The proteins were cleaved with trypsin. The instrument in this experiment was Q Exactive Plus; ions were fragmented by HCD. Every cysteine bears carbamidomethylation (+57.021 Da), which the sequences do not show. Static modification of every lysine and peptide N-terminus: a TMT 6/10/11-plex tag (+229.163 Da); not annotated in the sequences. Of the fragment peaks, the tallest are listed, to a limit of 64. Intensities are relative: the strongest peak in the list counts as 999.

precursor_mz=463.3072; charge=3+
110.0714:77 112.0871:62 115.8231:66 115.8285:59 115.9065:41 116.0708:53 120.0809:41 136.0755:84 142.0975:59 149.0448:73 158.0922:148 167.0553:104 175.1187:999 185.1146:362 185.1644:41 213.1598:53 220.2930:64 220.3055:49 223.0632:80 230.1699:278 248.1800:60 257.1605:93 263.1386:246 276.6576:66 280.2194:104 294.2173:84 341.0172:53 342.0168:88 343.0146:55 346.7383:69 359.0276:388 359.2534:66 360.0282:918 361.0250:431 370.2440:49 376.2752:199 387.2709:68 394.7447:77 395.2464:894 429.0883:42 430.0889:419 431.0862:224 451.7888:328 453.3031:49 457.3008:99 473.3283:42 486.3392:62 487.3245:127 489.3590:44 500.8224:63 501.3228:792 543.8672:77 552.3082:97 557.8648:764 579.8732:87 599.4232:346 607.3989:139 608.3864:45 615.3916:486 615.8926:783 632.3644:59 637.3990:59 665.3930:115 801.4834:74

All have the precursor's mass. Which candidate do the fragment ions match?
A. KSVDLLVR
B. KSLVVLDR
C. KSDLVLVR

C = KSDLVLVR.

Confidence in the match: 99%
Ion assignments: y1 175.1187; b3 2+ 395.2464; b5 2+ 501.3228; b6 2+ 557.8648; y5 599.4232; b4 2+ 451.7888; cleaved tag 230.1699; y1-NH3 158.0922; b7 2+ 607.3989; prec-H2O 3+ 457.3008; y2-NH3 257.1605; b1 2+ 294.2173; y7 801.4834; y3 387.2709; imm R-NH3 112.0871; y4 486.3392; internal LV 213.1598; y3-NH3 370.2440; internal LV-CO 185.1644